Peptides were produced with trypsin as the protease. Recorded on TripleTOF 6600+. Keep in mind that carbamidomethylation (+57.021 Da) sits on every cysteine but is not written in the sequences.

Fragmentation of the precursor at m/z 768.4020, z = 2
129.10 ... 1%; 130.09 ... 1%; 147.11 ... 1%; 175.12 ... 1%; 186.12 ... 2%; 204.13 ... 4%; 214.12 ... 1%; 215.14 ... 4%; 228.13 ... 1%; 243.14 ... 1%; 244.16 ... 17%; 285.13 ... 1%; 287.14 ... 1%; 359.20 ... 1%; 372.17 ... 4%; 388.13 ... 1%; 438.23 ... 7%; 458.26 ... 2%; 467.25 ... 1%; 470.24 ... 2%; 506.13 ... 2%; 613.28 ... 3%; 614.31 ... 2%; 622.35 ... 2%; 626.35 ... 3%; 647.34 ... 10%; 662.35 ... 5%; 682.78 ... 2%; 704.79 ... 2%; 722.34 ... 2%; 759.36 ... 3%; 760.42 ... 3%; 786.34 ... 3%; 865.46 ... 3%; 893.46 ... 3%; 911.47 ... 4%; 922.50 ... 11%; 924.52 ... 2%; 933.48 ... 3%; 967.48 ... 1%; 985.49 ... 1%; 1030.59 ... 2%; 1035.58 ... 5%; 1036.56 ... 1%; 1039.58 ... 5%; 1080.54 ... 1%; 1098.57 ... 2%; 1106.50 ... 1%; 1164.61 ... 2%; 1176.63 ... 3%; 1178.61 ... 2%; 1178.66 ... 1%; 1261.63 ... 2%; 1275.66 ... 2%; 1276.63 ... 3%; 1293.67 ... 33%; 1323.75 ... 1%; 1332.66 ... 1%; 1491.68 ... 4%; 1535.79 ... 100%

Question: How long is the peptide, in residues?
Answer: 14 amino acid residues.

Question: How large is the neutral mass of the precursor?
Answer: Mass (neutral) 1534.789 Da, computed as (m/z − 1.00728) × 2.

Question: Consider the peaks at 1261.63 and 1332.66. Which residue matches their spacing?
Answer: Between the peaks lies a gap of 71.03, matching alanine (A), for which the residue mass is 71.04.

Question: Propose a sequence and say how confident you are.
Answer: IEEELGDKAIYAGK
Estimated confidence: 99%
Runners-up: -

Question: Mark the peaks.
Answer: 130.09 is y1-NH3, 147.11 is y1, 204.13 is y2, 215.14 is a2, 372.17 is b3, 388.13 is internal EEE, 438.23 is y4, 614.31 is b5, 622.35 is y6, 647.34 is y12++, 786.34 is b7, 865.46 is y8, 922.50 is y9, 967.48 is b9-H2O, 985.49 is b9, 1035.58 is y10, 1080.54 is b10-H2O, 1098.57 is b10, 1164.61 is y11, 1261.63 is b11, 1275.66 is y12-H2O, 1276.63 is y12-NH3, 1293.67 is y12, 1332.66 is b12, 1535.79 is precursor

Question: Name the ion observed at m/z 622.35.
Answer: m/z 622.35 is y6: the last 6 residues (AIYAGK), charge 1+.